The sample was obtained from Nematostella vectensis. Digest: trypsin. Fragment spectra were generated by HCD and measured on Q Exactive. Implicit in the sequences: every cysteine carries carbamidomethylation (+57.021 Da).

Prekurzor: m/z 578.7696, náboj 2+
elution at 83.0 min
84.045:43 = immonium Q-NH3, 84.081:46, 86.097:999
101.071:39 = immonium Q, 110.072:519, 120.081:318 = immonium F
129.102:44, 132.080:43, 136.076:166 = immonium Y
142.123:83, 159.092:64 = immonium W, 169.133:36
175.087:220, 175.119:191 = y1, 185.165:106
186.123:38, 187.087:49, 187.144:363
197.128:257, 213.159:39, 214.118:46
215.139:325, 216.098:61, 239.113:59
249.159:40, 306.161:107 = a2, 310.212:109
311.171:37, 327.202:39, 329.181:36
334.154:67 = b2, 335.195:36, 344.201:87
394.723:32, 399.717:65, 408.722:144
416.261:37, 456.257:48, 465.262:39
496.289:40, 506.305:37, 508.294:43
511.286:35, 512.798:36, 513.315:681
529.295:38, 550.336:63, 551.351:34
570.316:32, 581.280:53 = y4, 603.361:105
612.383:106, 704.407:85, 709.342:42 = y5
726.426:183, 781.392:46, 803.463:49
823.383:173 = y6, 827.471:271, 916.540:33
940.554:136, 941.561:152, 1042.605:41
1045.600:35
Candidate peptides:
#1 FWNQGYWR | high
PTMs: none | Mass error: -0.3 ppm | Backbone bonds with an ion: 4 of 7
Further peaks fit a co-eluting peptide: HTVVLHELVTPIFAR/3 at m/z 578.00, with b2 239.11, y4 506.31, b5 550.34, y5 603.36, y6 704.41, y9 1045.60